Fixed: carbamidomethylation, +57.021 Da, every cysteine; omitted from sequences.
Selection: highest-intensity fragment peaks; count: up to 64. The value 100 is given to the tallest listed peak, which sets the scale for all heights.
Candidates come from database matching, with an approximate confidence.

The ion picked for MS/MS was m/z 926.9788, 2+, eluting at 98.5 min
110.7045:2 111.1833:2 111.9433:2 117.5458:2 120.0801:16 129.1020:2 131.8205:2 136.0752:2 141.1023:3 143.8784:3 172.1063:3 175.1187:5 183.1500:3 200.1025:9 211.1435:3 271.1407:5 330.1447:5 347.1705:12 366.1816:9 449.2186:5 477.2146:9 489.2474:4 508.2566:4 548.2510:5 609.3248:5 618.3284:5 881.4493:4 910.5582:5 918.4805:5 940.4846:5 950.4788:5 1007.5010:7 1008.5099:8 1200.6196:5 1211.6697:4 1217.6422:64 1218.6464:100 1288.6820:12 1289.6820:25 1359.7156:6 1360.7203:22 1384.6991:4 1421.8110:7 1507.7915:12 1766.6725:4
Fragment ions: 175.1187 = y1 +R, 618.3284 = y6, 950.4788 = y9 +GFQ, 1007.5010 = y10 +G, 1217.6422 = y12 +PL, 609.3248 = y12(2+), 1288.6820 = y13 +A, 1359.7156 = y14 +A, 200.1025 = b2 +QA, 347.1705 = b3 +F, 1200.6196 = y12-NH3, 330.1447 = b3-NH3, 477.2146 = b4-NH3, 548.2510 = b5-NH3, 172.1063 = a2, 183.1500 = internal-PL-CO, 211.1435 = internal-PL, 366.1816 = internal-AFF, 120.0801 = imm F, 1008.5099 = y10+i
Call: QAFFAAPLGGFQGPAFAR [99%]
Calculated monoisotopic mass: 1851.9420 Da
Explained intensity: 45%
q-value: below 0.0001
Source protein: Uncharacterized protein (TGME49_275990, S8GTN7)
Organism: Toxoplasma gondii

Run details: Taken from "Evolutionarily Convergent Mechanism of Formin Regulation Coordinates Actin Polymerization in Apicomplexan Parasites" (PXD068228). The sample was taken from Toxoplasma gondii ME49. Conditions of this sample: strain: ME49; extract: in-gel tryptic digest. The peptides result from digestion with trypsin. These spectra were measured on Orbitrap Eclipse.